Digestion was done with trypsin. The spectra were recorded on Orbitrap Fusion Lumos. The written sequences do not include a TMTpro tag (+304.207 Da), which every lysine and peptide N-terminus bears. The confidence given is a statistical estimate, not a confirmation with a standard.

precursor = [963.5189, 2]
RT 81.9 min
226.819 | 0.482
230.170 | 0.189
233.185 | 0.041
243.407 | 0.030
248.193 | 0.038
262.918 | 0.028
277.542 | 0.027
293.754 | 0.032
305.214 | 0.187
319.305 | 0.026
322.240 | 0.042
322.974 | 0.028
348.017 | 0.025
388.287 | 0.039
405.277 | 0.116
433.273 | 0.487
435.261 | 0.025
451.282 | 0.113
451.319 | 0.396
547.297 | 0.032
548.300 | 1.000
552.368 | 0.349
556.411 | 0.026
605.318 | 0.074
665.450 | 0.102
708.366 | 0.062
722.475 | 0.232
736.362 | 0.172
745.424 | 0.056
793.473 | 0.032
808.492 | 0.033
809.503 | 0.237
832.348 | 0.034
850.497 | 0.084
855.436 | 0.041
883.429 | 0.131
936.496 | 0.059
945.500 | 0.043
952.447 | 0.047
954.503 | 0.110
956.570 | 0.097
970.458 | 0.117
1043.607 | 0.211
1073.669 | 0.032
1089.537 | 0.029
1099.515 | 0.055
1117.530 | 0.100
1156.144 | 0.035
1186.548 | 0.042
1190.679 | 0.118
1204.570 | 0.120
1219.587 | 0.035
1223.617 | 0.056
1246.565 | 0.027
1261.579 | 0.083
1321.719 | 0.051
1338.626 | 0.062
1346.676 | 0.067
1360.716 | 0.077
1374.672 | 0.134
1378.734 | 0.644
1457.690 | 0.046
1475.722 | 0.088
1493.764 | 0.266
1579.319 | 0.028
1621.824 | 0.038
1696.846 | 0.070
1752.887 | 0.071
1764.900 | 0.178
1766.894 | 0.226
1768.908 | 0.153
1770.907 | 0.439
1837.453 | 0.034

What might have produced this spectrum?
- QN(+0.98)GMFSFSGLTK: secure, 99%

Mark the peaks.
451.32 -> y1, 552.37 -> y2, 665.45 -> y3, 722.48 -> y4, 809.50 -> y5, 956.57 -> y6, 1043.61 -> y7, 1190.68 -> y8, 1321.72 -> y9, 1378.73 -> y10, 1493.76 -> y11, 433.27 -> b1, 548.30 -> b2, 605.32 -> b3, 736.36 -> b4, 883.43 -> b5, 970.46 -> b6, 1117.53 -> b7, 1204.57 -> b8, 1261.58 -> b9, 1374.67 -> b10, 1475.72 -> b11, 1360.72 -> y10-H2O, 952.45 -> b6-H2O, 1099.52 -> b7-H2O, 1186.55 -> b8-H2O, 1457.69 -> b11-H2O, 405.28 -> a1, 708.37 -> a4, 855.44 -> a5, 1089.54 -> a7, 1346.68 -> a10, 954.50 -> precursor-H2O^2+, 305.21 -> whole tag

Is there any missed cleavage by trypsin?
Zero missed sites.

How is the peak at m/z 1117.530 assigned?
That's b7 at m/z 1117.530, in other words the first 7 residues (QNGMFSF), charge 1+.

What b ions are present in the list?
b1, b2, b3, b4, b5, b6, b7, b8, b9, b10 and b11.

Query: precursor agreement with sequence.
Error in ppm: +1.0 (calculated m/z 963.5180).